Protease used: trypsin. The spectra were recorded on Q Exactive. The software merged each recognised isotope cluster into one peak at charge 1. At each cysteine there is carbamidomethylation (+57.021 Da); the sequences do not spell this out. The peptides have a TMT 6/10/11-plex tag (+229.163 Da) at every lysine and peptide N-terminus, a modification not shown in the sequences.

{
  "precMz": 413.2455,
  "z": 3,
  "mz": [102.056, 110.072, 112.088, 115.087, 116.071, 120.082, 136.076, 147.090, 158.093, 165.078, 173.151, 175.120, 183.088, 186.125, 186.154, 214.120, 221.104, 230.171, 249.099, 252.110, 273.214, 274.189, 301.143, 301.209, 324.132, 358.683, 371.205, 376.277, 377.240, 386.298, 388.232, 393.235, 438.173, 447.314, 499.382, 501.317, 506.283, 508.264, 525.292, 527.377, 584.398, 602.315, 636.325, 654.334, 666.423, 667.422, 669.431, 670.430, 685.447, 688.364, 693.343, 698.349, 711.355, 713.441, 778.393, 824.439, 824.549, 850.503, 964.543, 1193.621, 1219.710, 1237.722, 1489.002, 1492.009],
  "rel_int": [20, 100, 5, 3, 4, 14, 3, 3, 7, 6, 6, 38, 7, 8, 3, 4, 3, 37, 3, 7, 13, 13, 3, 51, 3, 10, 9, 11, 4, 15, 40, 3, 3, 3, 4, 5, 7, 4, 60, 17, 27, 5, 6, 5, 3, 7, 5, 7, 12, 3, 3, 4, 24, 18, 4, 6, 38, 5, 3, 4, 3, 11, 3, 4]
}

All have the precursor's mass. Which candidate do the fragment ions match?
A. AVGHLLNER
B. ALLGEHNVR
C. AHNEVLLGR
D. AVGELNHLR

Answer: B

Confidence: 0.99
Fragment assignments: 175.120 (y1), 274.189 (y2), 388.232 (y3), 525.292 (y4), 654.334 (y5), 711.355 (y6), 824.439 (y7), 301.209 (b1), 527.377 (b3), 584.398 (b4), 713.441 (b5), 850.503 (b6), 964.543 (b7), 158.093 (y1-NH3), 371.205 (y3-NH3), 508.264 (y4-NH3), 636.325 (y5-H2O), 693.343 (y6-H2O), 273.214 (a1), 386.298 (a2), 499.382 (a3), 685.447 (a5), 1237.722 (prec), 186.125 (internal NV-CO), 214.120 (internal NV), 252.110 (internal HN), 324.132 (internal GEH), 438.173 (internal GEHN), 102.056 (imm E), 110.072 (imm H), 112.088 (imm R-NH3), 230.171 (intact tag)